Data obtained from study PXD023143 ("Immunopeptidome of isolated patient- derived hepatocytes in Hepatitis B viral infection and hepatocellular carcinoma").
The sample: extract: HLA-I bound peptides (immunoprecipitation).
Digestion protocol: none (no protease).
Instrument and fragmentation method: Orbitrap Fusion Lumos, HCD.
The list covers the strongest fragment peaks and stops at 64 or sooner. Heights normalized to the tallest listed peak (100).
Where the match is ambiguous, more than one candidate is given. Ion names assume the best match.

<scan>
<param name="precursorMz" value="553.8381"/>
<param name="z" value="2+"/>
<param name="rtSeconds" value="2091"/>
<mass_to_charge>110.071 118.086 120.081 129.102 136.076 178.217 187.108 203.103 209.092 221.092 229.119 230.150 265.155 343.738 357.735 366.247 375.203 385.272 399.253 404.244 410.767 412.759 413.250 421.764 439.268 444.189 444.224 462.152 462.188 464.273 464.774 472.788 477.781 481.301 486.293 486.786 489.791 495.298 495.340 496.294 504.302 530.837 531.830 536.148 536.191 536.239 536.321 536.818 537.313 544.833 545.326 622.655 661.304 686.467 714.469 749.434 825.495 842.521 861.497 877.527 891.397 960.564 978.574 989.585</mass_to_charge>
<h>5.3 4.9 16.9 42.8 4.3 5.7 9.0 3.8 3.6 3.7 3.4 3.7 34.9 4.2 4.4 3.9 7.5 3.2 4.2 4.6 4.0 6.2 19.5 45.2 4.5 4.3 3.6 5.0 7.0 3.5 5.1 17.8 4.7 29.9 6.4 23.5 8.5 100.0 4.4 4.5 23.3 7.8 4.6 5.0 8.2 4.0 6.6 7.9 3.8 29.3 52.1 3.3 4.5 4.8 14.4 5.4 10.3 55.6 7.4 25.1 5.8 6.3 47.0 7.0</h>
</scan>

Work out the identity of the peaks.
{"118.086": "y1+", "265.155": "y2+", "749.434": "y6+", "877.527": "y7+", "439.268": "y7++", "978.574": "y8+", "489.791": "y8++", "230.150": "b2+", "714.469": "b6+", "357.735": "b6++", "842.521": "b7+", "421.764": "b7++", "989.585": "b8+", "495.298": "b8++", "375.203": "y3-H2O+", "960.564": "y8-H2O+", "825.495": "b7-NH3+", "412.759": "b7-H2O++", "413.250": "b7-NH3++", "486.293": "b8-H2O++", "486.786": "b8-NH3++", "686.467": "a6+", "544.833": "parent-H2O++", "545.326": "parent-NH3++", "120.081": "imm F"}

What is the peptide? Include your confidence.
KTKRSIQFV
Confidence: secure
Alternatives: none close

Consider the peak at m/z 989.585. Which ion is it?
Peak m/z 989.585 -> b8+: the first 8 residues (KTKRSIQF), charge 1+.

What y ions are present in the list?
y1, y2, y6, y7 and y8.